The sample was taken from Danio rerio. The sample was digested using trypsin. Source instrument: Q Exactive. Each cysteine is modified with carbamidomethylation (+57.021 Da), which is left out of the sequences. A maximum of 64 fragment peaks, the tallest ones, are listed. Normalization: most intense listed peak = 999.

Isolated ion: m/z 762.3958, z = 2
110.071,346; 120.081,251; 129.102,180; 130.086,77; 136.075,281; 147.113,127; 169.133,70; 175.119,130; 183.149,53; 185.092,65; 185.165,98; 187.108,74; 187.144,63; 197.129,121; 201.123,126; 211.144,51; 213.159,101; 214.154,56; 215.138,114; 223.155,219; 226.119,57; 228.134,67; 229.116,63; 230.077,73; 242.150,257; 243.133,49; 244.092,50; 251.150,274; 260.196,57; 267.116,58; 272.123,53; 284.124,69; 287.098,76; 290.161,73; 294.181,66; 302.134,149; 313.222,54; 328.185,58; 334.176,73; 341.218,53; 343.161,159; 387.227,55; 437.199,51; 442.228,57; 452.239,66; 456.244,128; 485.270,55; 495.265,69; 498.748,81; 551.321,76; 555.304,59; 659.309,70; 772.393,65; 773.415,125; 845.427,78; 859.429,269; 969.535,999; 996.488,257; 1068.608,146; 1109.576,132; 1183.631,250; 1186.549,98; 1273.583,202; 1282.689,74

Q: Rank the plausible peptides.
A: VSDILHSIFSSYR
Probability correct: 0.99

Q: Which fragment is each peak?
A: H immonium 110.071, F immonium 120.081, Y immonium 136.075, y(1)+ 175.119, b(2)+ 187.108, b(3)-H2O+ 284.124, b(3)+ 302.134, y(8)++ 498.748, y(5)+ 659.309, y(6)+ 772.393, y(7)+ 859.429, y(8)+ 996.488, y(9)+ 1109.576

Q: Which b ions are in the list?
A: b2 and b3.

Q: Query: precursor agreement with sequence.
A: We calculate m/z 762.3963, so the error is -0.6 ppm.

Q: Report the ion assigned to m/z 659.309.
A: The ion at m/z 659.309 is y(5)+, corresponding to the last 5 residues (FSSYR), charge 1+.